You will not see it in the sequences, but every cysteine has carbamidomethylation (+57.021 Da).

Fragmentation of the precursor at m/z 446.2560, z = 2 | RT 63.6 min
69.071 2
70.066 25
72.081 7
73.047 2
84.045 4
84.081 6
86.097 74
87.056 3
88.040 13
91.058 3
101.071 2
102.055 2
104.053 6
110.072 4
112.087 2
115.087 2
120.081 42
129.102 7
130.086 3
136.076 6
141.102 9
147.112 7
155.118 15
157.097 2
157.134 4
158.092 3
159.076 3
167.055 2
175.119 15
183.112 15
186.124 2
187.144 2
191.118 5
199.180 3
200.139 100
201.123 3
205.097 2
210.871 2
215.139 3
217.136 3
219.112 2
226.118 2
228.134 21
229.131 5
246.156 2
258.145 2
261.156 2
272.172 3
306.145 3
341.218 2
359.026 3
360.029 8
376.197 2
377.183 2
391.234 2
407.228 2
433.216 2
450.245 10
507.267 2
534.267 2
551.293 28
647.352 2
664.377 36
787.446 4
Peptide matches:
1. NIITGFAR 0.99
Modifications: none
Elemental formula: C40H66N12O11
Calculated mass: 890.4974 Da
Cleavages seen: 5 of 7
Measured neutral mass: 890.497 Da
Order not fixed by the main ion series: N1-I2, G5-F6
Annotated peaks: 175.119: y1; 246.156: y2; 450.245: y4; 551.293: y5; 664.377: y6; 228.134: b2; 341.218: b3; 158.092: y1-NH3; 229.131: y2-NH3; 376.197: y3-NH3; 433.216: y4-NH3; 534.267: y5-NH3; 647.352: y6-NH3; 87.056: a1; 200.139: a2; 159.076: int TG; 187.144: int IT-CO; 191.118: int FA-CO; 205.097: int GF; 215.139: int IT; 219.112: int FA; 306.145: int TGF; 377.183: int TGFA; 86.097: L/I immonium; 112.087: R-NH3 immonium; 120.081: F immonium

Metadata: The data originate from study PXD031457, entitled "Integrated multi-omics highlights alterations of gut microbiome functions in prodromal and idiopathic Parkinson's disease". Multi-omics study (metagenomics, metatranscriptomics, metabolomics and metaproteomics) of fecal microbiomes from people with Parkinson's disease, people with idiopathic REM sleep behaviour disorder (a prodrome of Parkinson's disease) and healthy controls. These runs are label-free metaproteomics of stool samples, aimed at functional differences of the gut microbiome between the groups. Experimental condition: organism: human gut metagenome; material: feces. The proteins were cleaved with trypsin. Measured on Q Exactive HF.